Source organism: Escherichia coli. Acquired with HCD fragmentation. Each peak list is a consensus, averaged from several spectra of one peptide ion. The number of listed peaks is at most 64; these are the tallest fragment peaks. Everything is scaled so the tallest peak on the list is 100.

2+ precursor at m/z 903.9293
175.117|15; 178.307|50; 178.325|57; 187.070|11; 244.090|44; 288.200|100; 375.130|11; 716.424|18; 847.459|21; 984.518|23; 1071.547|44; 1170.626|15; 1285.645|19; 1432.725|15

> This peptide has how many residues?
A total of 16 residues.

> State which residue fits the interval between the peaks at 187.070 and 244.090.
The residue mass of glycine (G) is 57.021, which matches the gap of 57.020.

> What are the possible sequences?
DAGMFDVSHMTIVDLR - 99%

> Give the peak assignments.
{"175.117": "y1", "187.070": "b2", "244.090": "b3", "288.200": "y2", "375.130": "b4", "716.424": "y6", "847.459": "y7", "984.518": "y8", "1071.547": "y9", "1170.626": "y10", "1285.645": "y11", "1432.725": "y12"}

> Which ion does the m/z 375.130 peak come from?
m/z 375.130 = b4; the first 4 residues (DAGM), charge 1+.